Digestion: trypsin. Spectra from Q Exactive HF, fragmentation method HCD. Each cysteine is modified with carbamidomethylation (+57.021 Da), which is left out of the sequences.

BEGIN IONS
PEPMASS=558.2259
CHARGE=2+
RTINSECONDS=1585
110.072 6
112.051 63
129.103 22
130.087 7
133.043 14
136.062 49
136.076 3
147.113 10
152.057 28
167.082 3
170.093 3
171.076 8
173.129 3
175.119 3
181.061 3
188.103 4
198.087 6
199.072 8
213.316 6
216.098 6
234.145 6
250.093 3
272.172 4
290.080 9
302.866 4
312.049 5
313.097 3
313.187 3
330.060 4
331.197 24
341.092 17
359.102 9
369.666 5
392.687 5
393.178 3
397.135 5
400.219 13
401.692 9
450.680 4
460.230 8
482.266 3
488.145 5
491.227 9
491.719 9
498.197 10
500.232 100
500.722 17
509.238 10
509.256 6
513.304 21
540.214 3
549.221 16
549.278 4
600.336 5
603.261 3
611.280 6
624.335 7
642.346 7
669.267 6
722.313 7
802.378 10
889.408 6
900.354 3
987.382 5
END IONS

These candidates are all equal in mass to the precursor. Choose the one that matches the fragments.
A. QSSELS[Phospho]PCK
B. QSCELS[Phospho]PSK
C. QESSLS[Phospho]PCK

B.

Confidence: 99%
Peak assignments:
mz,ion
129.103,y1-H2O+
130.087,y1-NH3+
133.043,immonium C(cam)
147.113,y1+
188.103,a2+
198.087,b2-H2O+
199.072,b2-NH3+
216.098,b2+
234.145,y2+
313.187,y3-H2O+
331.197,y3+
359.102,b3-NH3+
400.219,y4-H3PO4+
401.692,y7-H3PO4++
450.680,y7++
488.145,b4-NH3+
498.197,y4+
509.238,p-H3PO4++
513.304,y5-H3PO4+
549.221,p-H2O++
611.280,y5+
642.346,y6-H3PO4+
722.313,y6-H2O+
802.378,y7-H3PO4+
889.408,y8-H3PO4+
900.354,y7+
987.382,y8+